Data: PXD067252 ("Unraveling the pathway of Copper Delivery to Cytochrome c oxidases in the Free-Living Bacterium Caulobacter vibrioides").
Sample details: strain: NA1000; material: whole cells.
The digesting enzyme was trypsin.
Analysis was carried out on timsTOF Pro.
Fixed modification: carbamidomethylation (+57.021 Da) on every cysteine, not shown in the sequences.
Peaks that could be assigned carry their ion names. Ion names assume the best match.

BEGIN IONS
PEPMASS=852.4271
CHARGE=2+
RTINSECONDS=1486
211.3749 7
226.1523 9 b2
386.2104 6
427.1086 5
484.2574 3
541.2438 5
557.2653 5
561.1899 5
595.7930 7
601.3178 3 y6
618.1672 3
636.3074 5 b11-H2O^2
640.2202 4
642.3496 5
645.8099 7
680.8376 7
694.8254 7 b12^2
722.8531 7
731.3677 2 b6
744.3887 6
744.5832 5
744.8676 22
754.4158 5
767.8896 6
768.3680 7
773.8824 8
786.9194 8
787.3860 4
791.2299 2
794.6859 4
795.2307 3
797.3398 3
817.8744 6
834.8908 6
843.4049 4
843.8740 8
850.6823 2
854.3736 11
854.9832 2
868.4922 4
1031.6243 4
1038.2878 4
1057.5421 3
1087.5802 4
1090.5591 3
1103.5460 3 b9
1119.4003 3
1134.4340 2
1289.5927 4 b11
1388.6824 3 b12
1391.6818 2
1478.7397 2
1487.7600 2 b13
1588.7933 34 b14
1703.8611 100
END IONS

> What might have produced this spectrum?
- KPEQFTKEDGEVVTP 99%